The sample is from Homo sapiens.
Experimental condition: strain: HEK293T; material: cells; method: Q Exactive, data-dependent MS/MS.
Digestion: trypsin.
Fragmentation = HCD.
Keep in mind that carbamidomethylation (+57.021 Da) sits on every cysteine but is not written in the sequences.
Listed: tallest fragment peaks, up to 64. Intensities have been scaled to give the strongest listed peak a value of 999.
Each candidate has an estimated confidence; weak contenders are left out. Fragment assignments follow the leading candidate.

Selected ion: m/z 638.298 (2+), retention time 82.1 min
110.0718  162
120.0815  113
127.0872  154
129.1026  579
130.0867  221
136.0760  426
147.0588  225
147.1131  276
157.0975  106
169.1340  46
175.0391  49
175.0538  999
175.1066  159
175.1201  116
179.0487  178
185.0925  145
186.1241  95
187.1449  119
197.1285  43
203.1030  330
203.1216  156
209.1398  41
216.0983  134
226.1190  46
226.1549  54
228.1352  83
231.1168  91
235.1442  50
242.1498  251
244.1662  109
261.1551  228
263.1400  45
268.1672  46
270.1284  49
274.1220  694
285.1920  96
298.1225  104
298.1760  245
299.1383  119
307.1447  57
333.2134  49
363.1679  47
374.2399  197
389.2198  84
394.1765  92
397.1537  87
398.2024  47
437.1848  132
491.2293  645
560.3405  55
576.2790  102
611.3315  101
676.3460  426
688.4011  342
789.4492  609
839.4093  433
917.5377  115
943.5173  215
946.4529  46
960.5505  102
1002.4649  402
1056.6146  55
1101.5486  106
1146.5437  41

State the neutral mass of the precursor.
1274.581 Da, from (m/z − 1.00728) × 2.

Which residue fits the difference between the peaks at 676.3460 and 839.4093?
The gap is 163.0633, which matches tyrosine (Y), residue mass 163.0633.

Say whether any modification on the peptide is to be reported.
Yes. Modification list: carbamylation on the N-terminus.

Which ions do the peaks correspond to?
ion	m/z
y1-18	129.1026
y1-17	130.0867
imm Y	136.0760
a1	147.0588
y1	147.1131
int PS-28	157.0975
b1	175.0538
int PS	185.0925
int GK	186.1241
int KP	226.1549
int VY-28	235.1442
int VY	263.1400
b2	274.1220
y2	307.1447
y3	394.1765
b3	437.1848
y4	491.2293
y6	676.3460
y7	839.4093
y8	1002.4649
y9	1101.5486

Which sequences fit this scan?
(carb)-MVYYGKPSCK
Confidence in the match: firm, 99%

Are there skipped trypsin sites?
Zero missed sites.